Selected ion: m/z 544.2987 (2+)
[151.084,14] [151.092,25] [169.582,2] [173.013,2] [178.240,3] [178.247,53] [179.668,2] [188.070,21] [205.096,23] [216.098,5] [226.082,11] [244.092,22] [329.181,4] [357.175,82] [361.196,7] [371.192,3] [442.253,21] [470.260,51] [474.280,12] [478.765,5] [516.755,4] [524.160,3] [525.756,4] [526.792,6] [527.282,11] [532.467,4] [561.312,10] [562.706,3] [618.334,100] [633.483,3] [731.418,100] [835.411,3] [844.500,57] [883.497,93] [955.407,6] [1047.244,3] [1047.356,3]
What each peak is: 205.096: y1 +W | 361.196: y2 +R | 474.280: y3 +L | 561.312: y4 +S | 618.334: y5 +G | 731.418: y6 +L | 844.500: y7 +I | 244.092: b2 +NE | 357.175: b3 +I | 470.260: b4 +L | 527.282: b5 +G | 883.497: b8 +SLR | 442.253: b8++ | 478.765: y8-NH3++ | 226.082: b2-H2O | 216.098: a2 | 329.181: a3
Match: NEILGSLRW
Assignment confidence: very high, 99%
Other candidates: nothing close
Chemical formula: C49H78N14O14
Monoisotopic mass: 1086.5822 Da
Precursor error: +0.6 ppm
Explained intensity: 78%
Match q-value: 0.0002
Protein: Midasin (MDN1, Q9NU22)
Protein positions: 2715-2723
Species: Homo sapiens
Order taken from the database: N1-E2

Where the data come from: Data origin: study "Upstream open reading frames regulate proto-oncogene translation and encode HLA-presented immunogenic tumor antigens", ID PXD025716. Organism of origin: Homo sapiens. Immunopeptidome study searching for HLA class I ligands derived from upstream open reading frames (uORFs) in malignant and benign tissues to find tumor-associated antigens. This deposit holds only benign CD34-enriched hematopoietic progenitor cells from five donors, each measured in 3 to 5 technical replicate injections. Sample conditions: material: CD34-enriched hematopoietic progenitor cells from mobilized blood; clinical group: benign (no hematological malignancy); extract: HLA class I peptides (W6/32 immunoaffinity); method: nano-LC-MS/MS, Orbitrap Fusion Lumos, CID, positive. Enzyme field: none; sample not digested. Fragmentation was done with CID.